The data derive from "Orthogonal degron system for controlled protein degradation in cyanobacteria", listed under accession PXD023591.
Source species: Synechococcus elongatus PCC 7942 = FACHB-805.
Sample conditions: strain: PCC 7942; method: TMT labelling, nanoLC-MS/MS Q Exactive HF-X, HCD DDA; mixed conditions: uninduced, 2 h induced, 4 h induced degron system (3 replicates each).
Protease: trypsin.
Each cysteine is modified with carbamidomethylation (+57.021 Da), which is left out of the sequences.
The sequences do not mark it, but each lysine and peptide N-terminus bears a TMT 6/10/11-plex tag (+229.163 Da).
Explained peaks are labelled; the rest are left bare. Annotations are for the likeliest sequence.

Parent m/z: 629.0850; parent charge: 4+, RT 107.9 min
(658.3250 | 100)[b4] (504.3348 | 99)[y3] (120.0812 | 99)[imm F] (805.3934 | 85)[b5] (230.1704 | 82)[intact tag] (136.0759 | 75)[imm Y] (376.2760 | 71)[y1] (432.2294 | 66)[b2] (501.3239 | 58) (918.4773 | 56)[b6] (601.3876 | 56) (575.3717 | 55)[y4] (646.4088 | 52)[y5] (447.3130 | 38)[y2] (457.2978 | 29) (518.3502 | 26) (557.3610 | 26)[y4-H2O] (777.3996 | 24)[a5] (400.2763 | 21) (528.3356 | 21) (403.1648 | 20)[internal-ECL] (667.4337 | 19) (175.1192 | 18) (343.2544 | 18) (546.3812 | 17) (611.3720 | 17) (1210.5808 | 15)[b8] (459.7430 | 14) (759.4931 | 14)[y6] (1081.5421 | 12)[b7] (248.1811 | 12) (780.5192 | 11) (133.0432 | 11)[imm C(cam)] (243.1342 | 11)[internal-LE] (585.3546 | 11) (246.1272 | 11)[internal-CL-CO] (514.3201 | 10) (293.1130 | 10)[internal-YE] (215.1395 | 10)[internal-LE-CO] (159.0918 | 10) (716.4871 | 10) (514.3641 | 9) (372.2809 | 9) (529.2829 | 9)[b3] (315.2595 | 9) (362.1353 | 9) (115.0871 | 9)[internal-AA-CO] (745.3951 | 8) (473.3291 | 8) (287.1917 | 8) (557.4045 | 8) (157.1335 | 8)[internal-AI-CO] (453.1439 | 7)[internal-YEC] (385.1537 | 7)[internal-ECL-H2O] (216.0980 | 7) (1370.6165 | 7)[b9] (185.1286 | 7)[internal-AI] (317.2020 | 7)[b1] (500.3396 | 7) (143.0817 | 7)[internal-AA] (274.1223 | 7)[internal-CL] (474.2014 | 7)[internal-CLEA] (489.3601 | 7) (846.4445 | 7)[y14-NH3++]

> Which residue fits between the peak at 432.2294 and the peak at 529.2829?
Taking the difference yields 97.0535, in agreement with proline (P), residue mass 97.0528.

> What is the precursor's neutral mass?
2512.311 Da, the result of (m/z minus 1.00728) times 4.

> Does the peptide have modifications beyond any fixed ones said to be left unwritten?
No, none to report.

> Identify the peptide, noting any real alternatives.
SDPEFLYECLEAAIAAGAK
How sure: almost certain, 99%

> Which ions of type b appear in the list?
b1, b2, b3, b4, b5, b6, b7, b8 and b9.

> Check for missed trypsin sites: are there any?
None present.

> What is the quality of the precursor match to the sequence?
Since the calculated m/z is 629.0804, the error works out to +7.3 ppm.

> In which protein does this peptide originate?
2-isopropylmalate synthase (leuA, Q31NC9), residues 154 to 172 (not unique: other genes encoding it, 1).